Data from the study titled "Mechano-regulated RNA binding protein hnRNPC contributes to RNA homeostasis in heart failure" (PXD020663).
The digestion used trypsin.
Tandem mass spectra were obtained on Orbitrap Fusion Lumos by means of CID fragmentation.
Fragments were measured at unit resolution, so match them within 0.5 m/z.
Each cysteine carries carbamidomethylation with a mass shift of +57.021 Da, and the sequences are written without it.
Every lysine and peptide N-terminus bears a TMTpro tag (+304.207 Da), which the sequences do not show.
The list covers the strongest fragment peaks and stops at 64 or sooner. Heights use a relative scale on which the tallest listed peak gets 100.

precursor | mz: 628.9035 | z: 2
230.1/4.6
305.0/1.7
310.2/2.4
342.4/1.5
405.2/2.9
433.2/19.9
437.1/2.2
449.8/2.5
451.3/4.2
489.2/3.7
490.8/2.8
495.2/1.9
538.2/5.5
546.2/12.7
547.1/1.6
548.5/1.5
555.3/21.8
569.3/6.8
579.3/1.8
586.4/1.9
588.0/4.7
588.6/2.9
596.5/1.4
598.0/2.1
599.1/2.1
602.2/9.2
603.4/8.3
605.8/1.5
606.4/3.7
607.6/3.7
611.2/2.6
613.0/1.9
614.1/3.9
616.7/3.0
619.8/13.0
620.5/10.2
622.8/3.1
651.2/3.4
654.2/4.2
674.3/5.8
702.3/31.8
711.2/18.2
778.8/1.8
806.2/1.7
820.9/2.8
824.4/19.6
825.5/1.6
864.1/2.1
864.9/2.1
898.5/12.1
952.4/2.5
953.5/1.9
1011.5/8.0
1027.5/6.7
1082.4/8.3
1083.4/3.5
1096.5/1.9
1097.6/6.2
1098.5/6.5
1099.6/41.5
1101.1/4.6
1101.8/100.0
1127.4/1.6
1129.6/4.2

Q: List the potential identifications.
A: QLGVPVIAR [very strong, 99%]

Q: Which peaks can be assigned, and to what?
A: a1 at 405.2, b1 at 433.2, y5-NH3 at 538.2, b2 at 546.2, b2 isotope at 547.1, y5 at 555.3, p-H2O++ at 619.8, y6 at 654.2, a4 at 674.3, b4 at 702.3, y7 at 711.2, y8 at 824.4, y8 isotope at 825.5, b6 at 898.5, b7 at 1011.5, b8 at 1082.4, b8 isotope at 1083.4

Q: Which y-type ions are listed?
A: y5, y6, y7 and y8.

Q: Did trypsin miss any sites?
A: No site was missed.

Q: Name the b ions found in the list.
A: b1, b2, b4, b6, b7 and b8.